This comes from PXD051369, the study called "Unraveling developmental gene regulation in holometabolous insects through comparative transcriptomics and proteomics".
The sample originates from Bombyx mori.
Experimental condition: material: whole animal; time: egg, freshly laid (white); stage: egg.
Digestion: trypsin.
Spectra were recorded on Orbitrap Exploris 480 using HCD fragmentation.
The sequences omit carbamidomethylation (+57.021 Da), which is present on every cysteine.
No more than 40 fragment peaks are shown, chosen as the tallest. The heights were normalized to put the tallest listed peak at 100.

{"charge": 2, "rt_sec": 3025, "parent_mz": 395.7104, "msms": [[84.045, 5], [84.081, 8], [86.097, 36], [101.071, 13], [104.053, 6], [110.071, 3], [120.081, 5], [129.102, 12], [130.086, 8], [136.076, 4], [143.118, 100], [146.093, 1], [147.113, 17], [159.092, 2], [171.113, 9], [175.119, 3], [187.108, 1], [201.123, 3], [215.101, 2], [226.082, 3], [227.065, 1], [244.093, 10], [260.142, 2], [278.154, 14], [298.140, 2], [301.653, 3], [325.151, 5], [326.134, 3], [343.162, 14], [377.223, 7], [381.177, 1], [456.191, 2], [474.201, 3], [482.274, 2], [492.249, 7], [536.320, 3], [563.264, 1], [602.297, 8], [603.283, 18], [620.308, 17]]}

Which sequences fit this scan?
GIQDVMK (very strong, 99%)

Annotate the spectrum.
84.045 = imm(Q-NH3), 84.081 = imm(K-NH3), 86.097 = imm(L/I), 101.071 = imm(Q), 104.053 = imm(M), 129.102 = y1-H2O, 130.086 = y1-NH3, 143.118 = a2, 147.113 = y1, 171.113 = b2, 187.108 = int DV-CO, 215.101 = int DV, 244.093 = int QD, 260.142 = y2-H2O, 278.154 = y2, 301.653 = y5-H2O++, 343.162 = int QDV, 377.223 = y3, 474.201 = int QDVM, 492.249 = y4, 602.297 = y5-H2O, 603.283 = y5-NH3, 620.308 = y5

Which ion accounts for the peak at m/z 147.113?
You are looking at y1 at m/z 147.113, which corresponds to the last residue (K), charge 1+.

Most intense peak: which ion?
m/z 143.118 is due to a2, that is, the first 2 residues (GI), charge 1+, minus CO.

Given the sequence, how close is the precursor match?
Theory gives m/z 395.7100; the error is then +1.0 ppm.

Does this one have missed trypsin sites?
No, none.